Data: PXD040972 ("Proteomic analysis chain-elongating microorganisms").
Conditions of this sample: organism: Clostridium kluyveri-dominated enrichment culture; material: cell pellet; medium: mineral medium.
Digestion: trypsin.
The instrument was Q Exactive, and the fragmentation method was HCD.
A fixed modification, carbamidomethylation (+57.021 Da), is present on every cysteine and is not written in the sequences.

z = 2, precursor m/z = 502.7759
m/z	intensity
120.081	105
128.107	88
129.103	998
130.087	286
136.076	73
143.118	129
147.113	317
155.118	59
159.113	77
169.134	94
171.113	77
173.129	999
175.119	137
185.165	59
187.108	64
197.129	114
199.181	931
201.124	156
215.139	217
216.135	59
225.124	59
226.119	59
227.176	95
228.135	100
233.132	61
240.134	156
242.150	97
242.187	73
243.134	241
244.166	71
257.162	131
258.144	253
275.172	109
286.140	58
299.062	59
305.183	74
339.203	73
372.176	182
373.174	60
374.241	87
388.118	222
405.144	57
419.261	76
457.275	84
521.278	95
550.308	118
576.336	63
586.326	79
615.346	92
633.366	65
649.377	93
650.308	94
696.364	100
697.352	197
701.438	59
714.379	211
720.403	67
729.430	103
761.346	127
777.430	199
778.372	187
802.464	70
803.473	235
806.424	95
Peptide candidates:
1. LIQEM(+15.99)VQK - 99%
Formula: C43H77N11O14S | Monoisotopic mass: 1003.5372 Da | Precursor error: +0.0 ppm | Share of listed intensity explained: 40% | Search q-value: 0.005 | Measured neutral mass: 1003.537 Da
Peaks accounted for: 129.103 -> y1-H2O | 130.087 -> y1-NH3 | 147.113 -> y1 | 199.181 -> a2 | 227.176 -> b2 | 257.162 -> y2-H2O | 258.144 -> y2-NH3 | 275.172 -> y2 | 374.241 -> y3 | 405.144 -> int. QEM(+15.99) | 457.275 -> y4-CH4SO | 521.278 -> y4 | 714.379 -> y6-CH4SO | 761.346 -> y6-NH3 | 778.372 -> y6